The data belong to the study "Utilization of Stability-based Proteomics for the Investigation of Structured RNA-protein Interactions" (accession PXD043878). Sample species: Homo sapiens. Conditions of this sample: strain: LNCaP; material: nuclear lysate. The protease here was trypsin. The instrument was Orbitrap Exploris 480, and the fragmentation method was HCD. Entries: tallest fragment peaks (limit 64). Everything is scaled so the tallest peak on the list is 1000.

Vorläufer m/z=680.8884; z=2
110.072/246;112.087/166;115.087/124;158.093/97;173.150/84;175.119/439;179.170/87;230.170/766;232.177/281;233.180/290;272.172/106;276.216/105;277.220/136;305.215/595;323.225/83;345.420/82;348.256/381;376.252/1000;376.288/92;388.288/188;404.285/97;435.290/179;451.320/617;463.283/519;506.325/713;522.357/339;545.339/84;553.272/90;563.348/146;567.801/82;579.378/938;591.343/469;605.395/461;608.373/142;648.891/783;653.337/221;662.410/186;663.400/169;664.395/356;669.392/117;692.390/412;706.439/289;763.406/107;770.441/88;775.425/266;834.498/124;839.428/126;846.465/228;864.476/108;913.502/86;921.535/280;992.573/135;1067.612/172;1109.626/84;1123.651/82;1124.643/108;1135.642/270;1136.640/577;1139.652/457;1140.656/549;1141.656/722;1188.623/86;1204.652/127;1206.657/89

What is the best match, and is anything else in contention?
  (+304.21)-ASQTM(+15.99)AK(+304.21) [99%]

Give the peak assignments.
[(305.215, "cleaved tag"), (348.256, "a1"), (376.252, "b1"), (435.290, "a2"), (451.320, "y1"), (463.283, "b2"), (522.357, "y2"), (563.348, "a3"), (591.343, "b3"), (605.395, "y3-CH4SO"), (648.891, "parent-CH4SO^2"), (664.395, "a4"), (669.392, "y3"), (692.390, "b4"), (706.439, "y4-CH4SO"), (770.441, "y4"), (775.425, "b5-CH4SO"), (834.498, "y5-CH4SO"), (839.428, "b5"), (846.465, "b6-CH4SO"), (921.535, "y6-CH4SO")]

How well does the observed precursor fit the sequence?
Compared with the calculated m/z (680.8911), the error amounts to -4.0 ppm.

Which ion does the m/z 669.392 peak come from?
m/z 669.392 represents y3, namely the last 3 residues (MAK), charge 1+.

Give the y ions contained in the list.
y1, y2, y3 and y4.